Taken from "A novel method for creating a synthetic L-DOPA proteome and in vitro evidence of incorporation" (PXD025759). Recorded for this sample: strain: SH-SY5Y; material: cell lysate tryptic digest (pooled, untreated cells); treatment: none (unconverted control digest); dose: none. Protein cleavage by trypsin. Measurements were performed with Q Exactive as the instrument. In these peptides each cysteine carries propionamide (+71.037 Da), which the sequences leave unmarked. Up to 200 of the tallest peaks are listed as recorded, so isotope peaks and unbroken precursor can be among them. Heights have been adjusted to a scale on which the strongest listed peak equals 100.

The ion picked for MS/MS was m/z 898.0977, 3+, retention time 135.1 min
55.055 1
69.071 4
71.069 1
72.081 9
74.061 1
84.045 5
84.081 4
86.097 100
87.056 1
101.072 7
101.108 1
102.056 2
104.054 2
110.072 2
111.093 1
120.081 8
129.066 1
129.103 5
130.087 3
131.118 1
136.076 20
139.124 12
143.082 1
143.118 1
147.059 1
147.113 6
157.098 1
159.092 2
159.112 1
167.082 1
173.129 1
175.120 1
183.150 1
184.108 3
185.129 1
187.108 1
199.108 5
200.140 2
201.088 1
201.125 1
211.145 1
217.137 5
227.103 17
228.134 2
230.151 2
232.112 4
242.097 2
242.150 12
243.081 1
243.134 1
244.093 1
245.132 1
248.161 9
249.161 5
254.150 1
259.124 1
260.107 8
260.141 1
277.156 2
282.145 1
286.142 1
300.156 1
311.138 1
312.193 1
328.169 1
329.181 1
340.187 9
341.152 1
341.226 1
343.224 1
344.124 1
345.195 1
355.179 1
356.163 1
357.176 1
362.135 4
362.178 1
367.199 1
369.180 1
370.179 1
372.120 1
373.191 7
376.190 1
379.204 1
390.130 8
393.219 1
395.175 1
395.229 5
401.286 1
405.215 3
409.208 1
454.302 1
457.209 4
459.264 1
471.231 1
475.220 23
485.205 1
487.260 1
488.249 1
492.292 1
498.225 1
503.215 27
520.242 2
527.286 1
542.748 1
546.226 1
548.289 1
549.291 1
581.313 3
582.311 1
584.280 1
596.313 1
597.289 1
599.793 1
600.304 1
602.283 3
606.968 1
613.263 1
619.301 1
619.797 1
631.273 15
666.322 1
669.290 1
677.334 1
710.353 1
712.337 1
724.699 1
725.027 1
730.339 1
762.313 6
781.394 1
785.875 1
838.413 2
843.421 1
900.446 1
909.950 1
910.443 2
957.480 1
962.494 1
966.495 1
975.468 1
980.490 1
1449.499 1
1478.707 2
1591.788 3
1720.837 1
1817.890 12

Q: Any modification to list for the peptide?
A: Yes, it carries cyclisation to pyroglutamate on the N-terminus.

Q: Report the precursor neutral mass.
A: First m/z − 1.00728, then × 3: 2691.271 Da.

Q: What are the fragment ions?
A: 147.113 is y1 | 74.061 is y1++ | 248.161 is y2 | 395.229 is y3 | 581.313 is y4 | 710.353 is y5 | 781.394 is y6 | 838.413 is y7 | 975.468 is y8 | 666.322 is y11++ | 1478.707 is y12 | 1591.788 is y13 | 1720.837 is y14 | 1817.890 is y15 | 390.130 is b3 | 503.215 is b4 | 631.273 is b5 | 762.313 is b6 | 129.103 is y1-H2O | 130.087 is y1-NH3 | 230.151 is y2-H2O | 900.446 is y15-H2O++ | 957.480 is y16-NH3++ | 372.120 is b3-H2O | 485.205 is b4-H2O | 613.263 is b5-H2O | 84.045 is a1 | 362.135 is a3 | 475.220 is a4 | 129.066 is int GA | 183.150 is int IP-CO | 199.108 is int PE-CO | 201.088 is int AE | 211.145 is int IP | 217.137 is int MI-CO | 227.103 is int PE | 232.112 is int QM-CO | 242.150 is int IQ | 243.134 is int EL | 244.093 is int DQ | 245.132 is int MI | 249.161 is int YI-CO | 260.107 is int QM | 277.156 is int YI | 340.187 is int IPE | 357.176 is int DQL | 373.191 is int IQM | 376.190 is int LFD | 405.215 is int YIQ | 471.231 is int MIPE | 520.242 is int DYIQ | 602.283 is int PELFD | 730.339 is int PELFDQ | 84.081 is imm. K-NH3 | 86.097 is imm. L/I | 101.072 is imm. Q | 101.108 is imm. K | 102.056 is imm. E | 104.054 is imm. M | 110.072 is imm. H | 120.081 is imm. F | 136.076 is imm. Y | 159.092 is imm. W | 582.311 is y4 isotope

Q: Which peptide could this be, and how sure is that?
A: (pyro)-QDYIQMIPELFDQLHGAEWFTK, 0.99

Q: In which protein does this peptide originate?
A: Retrotransposon-like protein 1 (RTL1, A6NKG5), residues 644 to 665.

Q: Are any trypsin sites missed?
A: The peptide contains none.

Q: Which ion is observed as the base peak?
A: m/z 86.097 = imm. L/I; the immonium ion of leucine or isoleucine.

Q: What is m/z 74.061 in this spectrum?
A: Ion y1++ is the peak at m/z 74.061: the last residue (K), charge 2+.